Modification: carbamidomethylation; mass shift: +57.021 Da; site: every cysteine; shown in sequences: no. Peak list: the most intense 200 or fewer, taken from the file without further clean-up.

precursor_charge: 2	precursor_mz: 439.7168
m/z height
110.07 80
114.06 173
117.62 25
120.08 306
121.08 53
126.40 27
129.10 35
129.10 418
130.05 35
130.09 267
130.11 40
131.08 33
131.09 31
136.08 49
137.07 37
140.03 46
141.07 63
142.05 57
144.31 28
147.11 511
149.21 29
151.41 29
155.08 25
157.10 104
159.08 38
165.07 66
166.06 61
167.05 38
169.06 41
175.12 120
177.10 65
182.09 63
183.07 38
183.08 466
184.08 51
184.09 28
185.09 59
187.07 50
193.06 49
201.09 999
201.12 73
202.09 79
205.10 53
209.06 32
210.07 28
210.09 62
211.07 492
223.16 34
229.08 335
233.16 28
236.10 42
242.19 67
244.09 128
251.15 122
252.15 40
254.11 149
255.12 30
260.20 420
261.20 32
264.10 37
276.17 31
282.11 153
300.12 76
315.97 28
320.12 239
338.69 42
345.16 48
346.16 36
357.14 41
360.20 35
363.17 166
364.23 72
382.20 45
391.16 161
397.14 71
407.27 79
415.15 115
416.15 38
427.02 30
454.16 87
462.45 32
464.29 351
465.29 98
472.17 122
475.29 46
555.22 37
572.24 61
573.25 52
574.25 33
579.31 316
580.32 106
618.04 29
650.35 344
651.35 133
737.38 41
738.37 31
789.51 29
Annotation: a1 114.06, imm(F) 120.08, imm(F) M+1 121.08, y1-H2O 129.10, y1-NH3 130.09, y1-H2O M+1 130.11, int SA-CO 131.08, y1-NH3 M+1 131.09, int SA-H2O 141.07, b1 142.05, y1 147.11, int SA 159.08, int GF-CO 177.10, int AD 187.07, a2 201.09, a2 M+1 202.09, int GF 205.10, b2-H2O 211.07, b2 229.08, y2-H2O 242.19, int ADG 244.09, y2 260.20, y2 M+1 261.20, b3-H2O 282.11, b3 300.12, int DGF 320.12, int ADGF 391.16, b4-H2O 397.14, y3 407.27, b4 415.15, b4 M+1 416.15, b5-H2O 454.16, y4 464.29, y4 M+1 465.29, b5 472.17, y5 579.31, y5 M+1 580.32, y6 650.35, y6 M+1 651.35, y7 737.38
Shortlist:
  [+26.0157]-DSADGFLK, very likely, 90%
Modifications: an acetaldehyde adduct on the N-terminus; Theoretical neutral mass: 877.4181 Da; Precursor error: +1.0 ppm; Cleavages seen: 7 of 7; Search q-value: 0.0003; Protein: Serotransferrin (TF, Q29443); Observed mass: 877.419 Da; Order taken from the database: none

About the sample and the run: This sample is of Homo sapiens origin. The sample: strain: TC-71; material: extracellular vesicles from cell culture medium; health: Ewing sarcoma; medium: IMDM with 10% vesicle-depleted fetal bovine serum; time: 24 h conditioning; extract: RIPA lysate, tryptic digest. The peptides result from digestion with trypsin. Acquisition was done on Q Exactive.